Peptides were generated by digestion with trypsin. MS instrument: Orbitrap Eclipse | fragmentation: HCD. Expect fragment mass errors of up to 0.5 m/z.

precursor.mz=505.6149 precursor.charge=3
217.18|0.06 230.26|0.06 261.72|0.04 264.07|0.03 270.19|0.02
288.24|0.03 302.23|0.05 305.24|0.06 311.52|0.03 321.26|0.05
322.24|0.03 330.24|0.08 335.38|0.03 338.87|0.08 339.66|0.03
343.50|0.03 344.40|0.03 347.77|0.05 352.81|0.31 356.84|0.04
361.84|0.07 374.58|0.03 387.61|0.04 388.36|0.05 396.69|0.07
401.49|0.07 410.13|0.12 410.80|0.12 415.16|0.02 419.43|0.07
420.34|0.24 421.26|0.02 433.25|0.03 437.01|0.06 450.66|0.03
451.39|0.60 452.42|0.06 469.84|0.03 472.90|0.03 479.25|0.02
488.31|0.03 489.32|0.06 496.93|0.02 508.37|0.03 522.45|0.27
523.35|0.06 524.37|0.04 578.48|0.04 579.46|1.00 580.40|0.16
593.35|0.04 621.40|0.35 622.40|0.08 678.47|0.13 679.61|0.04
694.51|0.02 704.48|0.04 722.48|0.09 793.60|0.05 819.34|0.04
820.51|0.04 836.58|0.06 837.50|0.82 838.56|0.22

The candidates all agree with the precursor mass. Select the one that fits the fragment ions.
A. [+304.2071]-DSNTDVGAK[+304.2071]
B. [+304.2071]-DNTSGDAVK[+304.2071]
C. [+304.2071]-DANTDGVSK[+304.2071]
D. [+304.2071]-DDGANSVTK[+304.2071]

Answer A: [+304.2071]-DSNTDVGAK[+304.2071].

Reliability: 99%
Fragment assignments: 451.39 y1 | 522.45 y2 | 579.46 y3 | 678.47 y4 | 793.60 y5 | 420.34 b1 | 621.40 b3 | 722.48 b4 | 837.50 b5 | 352.81 b4-H2O^2 | 410.13 b5-H2O^2 | 421.26 b1 M+1 | 452.42 y1 M+1 | 523.35 y2 M+1 | 580.40 y3 M+1 | 622.40 b3 M+1 | 679.61 y4 M+1 | 838.56 b5 M+1